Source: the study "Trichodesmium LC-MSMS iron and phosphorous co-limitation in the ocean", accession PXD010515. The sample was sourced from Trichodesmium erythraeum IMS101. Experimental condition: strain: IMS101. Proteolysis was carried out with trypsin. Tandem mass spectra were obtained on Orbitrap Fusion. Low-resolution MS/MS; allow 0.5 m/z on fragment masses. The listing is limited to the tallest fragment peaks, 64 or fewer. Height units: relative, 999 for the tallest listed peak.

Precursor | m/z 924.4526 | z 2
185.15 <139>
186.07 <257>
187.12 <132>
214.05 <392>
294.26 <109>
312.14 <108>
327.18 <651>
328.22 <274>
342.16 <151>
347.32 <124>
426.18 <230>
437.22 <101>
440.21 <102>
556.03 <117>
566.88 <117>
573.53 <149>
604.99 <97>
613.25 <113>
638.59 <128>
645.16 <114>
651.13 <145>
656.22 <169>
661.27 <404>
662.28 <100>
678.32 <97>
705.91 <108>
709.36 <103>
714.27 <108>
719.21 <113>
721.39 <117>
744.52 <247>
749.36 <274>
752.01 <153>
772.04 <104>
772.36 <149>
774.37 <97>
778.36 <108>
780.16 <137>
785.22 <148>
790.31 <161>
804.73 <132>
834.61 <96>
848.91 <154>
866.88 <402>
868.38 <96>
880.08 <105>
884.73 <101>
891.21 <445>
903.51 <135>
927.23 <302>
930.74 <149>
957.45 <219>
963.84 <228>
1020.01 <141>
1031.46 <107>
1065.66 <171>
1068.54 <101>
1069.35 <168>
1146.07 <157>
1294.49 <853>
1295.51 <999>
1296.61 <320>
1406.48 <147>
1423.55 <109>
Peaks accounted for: {"661.27": "y(6)", "1068.54": "y(9)", "1294.49": "y(11)", "327.18": "b(3)", "426.18": "b(4)", "651.13": "b(6)", "780.16": "b(7)", "342.16": "y(3)-NH3", "185.15": "a(2)", "662.28": "y(6) iso1"}
Putative peptide: IVNVQPEYEDC(+57.02)AALAR
Est. probability: 90%
PTMs: carbamidomethylation on C11
Calculated mass: 1846.8883 Da
Bonds covered: 6 of 15
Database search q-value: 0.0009
Order taken from the database: I1-N3, Y8-D10, C11-R16